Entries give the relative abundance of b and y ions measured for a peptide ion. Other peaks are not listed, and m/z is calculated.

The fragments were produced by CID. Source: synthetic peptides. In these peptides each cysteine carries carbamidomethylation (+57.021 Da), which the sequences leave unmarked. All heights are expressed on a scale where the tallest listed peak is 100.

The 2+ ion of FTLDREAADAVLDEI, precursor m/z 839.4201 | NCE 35
261.1445,2.0 y(2)
376.1714,6.8 y(3)
417.2112,0.1 b(7) 2+
477.2344,1.4 b(4)
489.2555,23.9 y(4)
510.2433,2.4 b(9) 2+
545.7618,5.9 b(10) 2+
588.3239,10.0 y(5)
595.2960,14.6 b(11) 2+
601.3066,0.8 y(11) 2+
633.3355,3.0 b(5)
651.8381,9.5 b(12) 2+
659.3610,9.2 y(6)
709.3515,32.4 b(13) 2+
715.3621,6.1 y(13) 2+
762.3781,8.2 b(6)
765.8859,2.0 y(14) 2+
773.8728,74.6 b(14) 2+
774.3880,74.6 y(7)
833.4152,3.6 b(7)
904.4523,24.0 b(8)
916.4622,3.0 y(9)
1019.4792,20.1 b(9)
1045.5048,1.6 y(10)
1090.5164,32.1 b(10)
1189.5848,100.0 b(11)
1201.6060,2.1 y(11)
1302.6688,36.7 b(12)
1316.6328,2.0 y(12)
1417.6958,14.5 b(13)
1429.7169,0.7 y(13)
1546.7384,0.5 b(14)

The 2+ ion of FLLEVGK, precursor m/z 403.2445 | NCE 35
147.1128,0.3 y(1)
204.1343,1.2 y(2)
261.1598,33.5 b(2)
273.1683,0.3 y(5) 2+
303.2027,3.0 y(3)
329.7103,0.8 y(6) 2+
374.2438,2.9 b(3)
432.2453,7.2 y(4)
503.2864,1.3 b(4)
545.3293,100.0 y(5)
602.3548,0.7 b(5)
658.4134,4.9 y(6)
659.3763,1.7 b(6)

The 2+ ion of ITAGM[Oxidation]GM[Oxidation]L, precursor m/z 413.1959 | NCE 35
132.1019,18.8 y(1)
215.1390,18.5 b(2)
279.1373,6.1 y(2)
286.1761,3.0 b(3)
336.1588,40.7 y(3)
343.1976,4.6 b(4)
483.1942,5.1 y(4)
490.2330,35.6 b(5)
540.2156,12.2 y(5)
547.2545,13.0 b(6)
611.2527,32.1 y(6)
694.2899,100.0 b(7)
712.3004,8.6 y(7)

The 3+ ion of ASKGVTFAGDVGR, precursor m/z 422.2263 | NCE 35
144.0893,0.1 b(3) 2+
159.0764,0.9 b(2)
166.1080,0.1 y(3) 2+
175.1190,2.8 y(1)
222.1343,0.3 b(5) 2+
223.6215,2.6 y(4) 2+
232.1404,13.0 y(2)
252.1323,7.4 y(5) 2+
272.6581,2.1 b(6) 2+
287.6508,28.3 y(6) 2+
331.2088,13.7 y(3)
346.1923,13.9 b(7) 2+
361.1850,16.9 y(7) 2+
381.7109,83.7 b(8) 2+
410.2216,30.2 b(9) 2+
411.7089,8.8 y(8) 2+
443.2613,7.6 b(5)
446.2358,20.8 y(4)
461.2431,1.9 y(9) 2+
467.7351,16.5 b(10) 2+
503.2572,100.0 y(5)
517.2693,14.6 b(11) 2+
544.3090,10.0 b(6)
553.8013,2.0 y(11) 2+
574.2944,17.8 y(6)
597.3173,2.5 y(12) 2+
691.3774,20.3 b(7)
721.3628,2.1 y(7)
762.4145,4.4 b(8)
819.4359,0.5 b(9)
822.4105,0.2 y(8)
934.4629,1.4 b(10)

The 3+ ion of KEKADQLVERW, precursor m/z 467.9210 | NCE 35
129.5760,0.1 b(2) 2+
181.1028,0.2 y(2) 2+
193.6235,0.1 b(3) 2+
205.0972,3.8 y(1)
229.1421,1.0 b(4) 2+
245.6241,0.6 y(3) 2+
258.1448,2.0 b(2)
286.6556,15.8 b(5) 2+
295.1583,10.5 y(4) 2+
350.6848,2.8 b(6) 2+
351.7003,9.0 y(5) 2+
361.1983,12.6 y(2)
386.2398,2.2 b(3)
407.2269,36.7 b(7) 2+
415.7296,10.1 y(6) 2+
456.7611,92.3 b(8) 2+
473.2431,1.3 y(7) 2+
490.2408,70.9 y(3)
508.7616,0.2 y(8) 2+
521.2824,2.0 b(9) 2+
572.3038,17.3 b(5)
589.3093,100.0 y(4)
599.3329,13.6 b(10) 2+
637.3304,29.4 y(10) 2+
700.3624,4.4 b(6)
702.3933,24.0 y(5)
813.4465,7.7 b(7)
830.4519,9.1 y(6)
912.5149,0.1 b(8)
945.4789,0.4 y(7)
1016.5160,0.8 y(8)
1041.5575,0.1 b(9)

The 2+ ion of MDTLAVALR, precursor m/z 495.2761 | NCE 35
175.1190,6.2 y(1)
247.0747,25.9 b(2)
265.1765,0.3 y(5) 2+
288.2030,24.1 y(2)
348.1224,16.8 b(3)
359.2401,60.0 y(3)
372.2423,3.7 y(7) 2+
458.3085,70.5 y(4)
461.2065,30.2 b(4)
529.3456,100.0 y(5)
532.2435,30.9 b(5)
631.3120,31.1 b(6)
642.4297,26.2 y(6)
702.3491,15.8 b(7)
743.4774,52.1 y(7)
815.4332,8.0 b(8)
858.5043,19.8 y(8)

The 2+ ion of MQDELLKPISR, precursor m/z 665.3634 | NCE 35
260.1064,6.0 b(2)
262.1510,2.4 y(2)
357.2371,2.3 y(6) 2+
375.1333,12.2 b(3)
375.2350,12.2 y(3)
413.7791,2.2 y(7) 2+
472.2878,100.0 y(4)
478.2495,12.2 b(8) 2+
478.3004,12.2 y(8) 2+
504.1759,7.5 b(4)
535.8138,26.1 y(9) 2+
578.3076,1.0 b(10) 2+
599.8431,10.8 y(10) 2+
600.3828,62.2 y(5)
617.2599,9.9 b(5)
713.4669,40.3 y(6)
730.3440,12.8 b(6)
826.5509,22.0 y(7)
858.4390,3.6 b(7)
955.4918,10.7 b(8)
955.5935,10.7 y(8)
1068.5758,4.1 b(9)
1070.6205,25.4 y(9)
1155.6078,4.0 b(10)
1198.6790,1.1 y(10)

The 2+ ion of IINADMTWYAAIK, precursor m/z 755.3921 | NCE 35
227.1754,5.0 b(2)
260.1969,7.1 y(2)
331.2340,12.5 y(3)
341.2183,12.1 b(3)
376.2105,2.3 y(6) 2+
402.2711,13.8 y(4)
412.2554,10.2 b(4)
492.2546,4.7 y(8) 2+
527.2824,16.6 b(5)
565.3344,29.8 y(5)
585.2866,4.7 y(10) 2+
642.3081,39.8 y(11) 2+
658.3229,14.7 b(6)
698.8501,13.9 y(12) 2+
759.3705,1.1 b(7)
852.4614,50.0 y(7)
945.4499,8.9 b(8)
983.5019,39.8 y(8)
1098.5288,61.4 y(9)
1108.5132,6.6 b(9)
1169.5659,28.0 y(10)
1179.5503,9.1 b(10)
1250.5874,11.1 b(11)
1283.6089,100.0 y(11)
1363.6715,16.9 b(12)
1396.6930,0.9 y(12)

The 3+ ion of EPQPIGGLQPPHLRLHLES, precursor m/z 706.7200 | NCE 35
227.1026,0.1 b(2)
235.0925,0.2 y(2)
243.1214,0.1 y(4) 2+
299.6634,0.2 y(5) 2+
348.1765,0.2 y(3)
355.1612,0.5 b(3)
434.2560,1.8 y(7) 2+
452.2140,0.2 b(4)
485.2354,0.7 y(4)
551.3118,0.7 y(9) 2+
565.2980,0.4 b(5)
598.3195,1.4 y(5)
599.8382,29.5 y(10) 2+
622.3195,0.6 b(6)
626.3276,4.9 b(12) 2+
663.8675,6.4 y(11) 2+
679.3409,4.0 b(7)
682.8697,0.8 b(13) 2+
720.4095,3.6 y(12) 2+
748.9202,18.7 y(13) 2+
754.4206,0.3 y(6)
777.4310,100.0 y(14) 2+
792.4250,0.2 b(8)
817.4623,0.4 b(15) 2+
833.9730,1.4 y(15) 2+
867.5047,0.5 y(7)
882.4994,52.2 y(16) 2+
885.9918,0.6 b(16) 2+
920.4836,0.3 b(9)
942.5338,0.4 b(17) 2+
946.5287,1.6 y(17) 2+
1004.5636,0.1 y(8)
1017.5364,0.1 b(10)
1101.6163,0.1 y(9)
1114.5891,0.1 b(11)
1198.6691,0.9 y(10)

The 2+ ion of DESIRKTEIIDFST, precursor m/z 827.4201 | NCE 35
245.0768,2.6 b(2)
332.1089,4.2 b(3)
354.1660,4.4 y(3)
445.1929,3.6 b(4)
469.1929,12.5 y(4)
480.2433,2.8 b(8) 2+
536.7853,10.0 b(9) 2+
582.2770,8.8 y(5)
593.3273,18.9 b(10) 2+
601.2940,13.9 b(5)
605.3273,2.8 y(10) 2+
650.8408,98.0 b(11) 2+
695.3610,8.9 y(6)
705.3854,17.7 y(12) 2+
724.3750,35.8 b(12) 2+
729.3890,10.8 b(6)
767.8910,100.0 b(13) 2+
769.9067,67.3 y(13) 2+
824.4036,0.2 y(7)
830.4366,1.0 b(7)
925.4513,2.7 y(8)
959.4792,15.8 b(8)
1053.5463,4.6 y(9)
1072.5634,39.4 b(9)
1185.6473,77.8 b(10)
1209.6473,3.2 y(10)
1300.6743,15.3 b(11)
1322.7314,2.4 y(11)
1409.7634,0.8 y(12)
1447.7427,2.5 b(12)
1534.7748,0.6 b(13)

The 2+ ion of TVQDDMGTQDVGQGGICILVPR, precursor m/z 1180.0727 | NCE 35
371.2401,24.2 y(3)
444.2089,0.7 b(4)
484.3242,18.1 y(4)
559.2358,3.8 b(5)
585.3266,0.8 y(11) 2+
597.4083,15.4 y(5)
690.2763,4.0 b(6)
692.3743,1.3 y(13) 2+
747.2978,6.2 b(7)
756.4036,1.9 y(14) 2+
757.4389,55.9 y(6)
835.4382,1.3 y(16) 2+
848.3455,9.1 b(8)
870.5229,12.1 y(7)
900.9584,8.5 y(17) 2+
927.5444,28.4 y(8)
958.4719,12.5 y(18) 2+
976.4041,13.1 b(9)
984.5659,79.0 y(9)
1080.0146,27.8 y(20) 2+
1091.4310,20.5 b(10)
1112.6245,20.4 y(10)
1129.5488,4.7 y(21) 2+
1169.6460,100.0 y(11)
1190.4994,8.4 b(11)
1247.5209,8.1 b(12)
1268.7144,35.4 y(12)
1375.5795,22.2 b(13)
1383.7413,46.1 y(13)
1432.6010,6.8 b(14)
1489.6223,4.0 b(15)
1511.7999,18.8 y(14)
1602.7064,30.2 b(16)
1612.8475,9.1 y(15)
1669.8690,36.5 y(16)
1762.7371,8.3 b(17)
1800.9095,9.1 y(17)
1875.8212,14.1 b(18)
1915.9364,2.6 y(18)
1988.9052,39.1 b(19)

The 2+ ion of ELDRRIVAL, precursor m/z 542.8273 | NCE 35
203.1390,3.4 y(2)
243.1339,0.3 b(2)
286.2000,0.1 y(5) 2+
302.2074,0.4 y(3)
335.6852,5.1 b(5) 2+
358.1609,0.1 b(3)
364.2505,100.0 y(6) 2+
392.2272,3.3 b(6) 2+
415.2915,0.3 y(4)
421.7640,6.0 y(7) 2+
441.7614,6.8 b(7) 2+
477.2800,31.9 b(8) 2+
478.3060,26.0 y(8) 2+
514.2620,1.3 b(4)
571.3926,2.7 y(5)
670.3631,0.8 b(5)
727.4937,0.3 y(6)
783.4471,0.2 b(6)
842.5207,0.2 y(7)
882.5156,0.2 b(7)
953.5527,0.1 b(8)
955.6047,0.1 y(8)